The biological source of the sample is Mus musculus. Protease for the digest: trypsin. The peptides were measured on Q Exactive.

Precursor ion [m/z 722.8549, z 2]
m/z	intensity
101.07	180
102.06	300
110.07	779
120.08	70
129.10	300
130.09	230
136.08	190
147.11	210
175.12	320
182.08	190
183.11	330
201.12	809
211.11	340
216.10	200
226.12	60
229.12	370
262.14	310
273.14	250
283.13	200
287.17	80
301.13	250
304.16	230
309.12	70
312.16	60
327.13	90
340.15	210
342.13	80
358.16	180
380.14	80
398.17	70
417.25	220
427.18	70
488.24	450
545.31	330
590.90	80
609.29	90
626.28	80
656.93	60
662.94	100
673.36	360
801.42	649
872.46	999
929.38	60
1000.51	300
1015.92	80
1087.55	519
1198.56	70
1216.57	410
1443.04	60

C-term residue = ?
Arginine (R)

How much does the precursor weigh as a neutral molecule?
1443.695 Da; that is (m/z − 1.00728) times 2.

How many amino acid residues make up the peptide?
A total of 12 residues.

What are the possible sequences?
EVESQAQQQLER
Posterior probability: 99%

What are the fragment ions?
{"y1": 175.12, "y2": 304.16, "y3": 417.25, "y4": 545.31, "y5": 673.36, "y6": 801.42, "y7": 872.46, "y8": 1000.51, "y9": 1087.55, "b2": 229.12, "b3": 358.16, "b2-H2O": 211.11, "b3-H2O": 340.15, "b4-H2O": 427.18, "b6-H2O": 626.28, "a1": 102.06, "a2": 201.12, "SQ internal": 216.10, "immonium Q": 101.07}

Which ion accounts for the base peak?
m/z 872.46, ion y7, the last 7 residues (AQQQLER), charge 1+.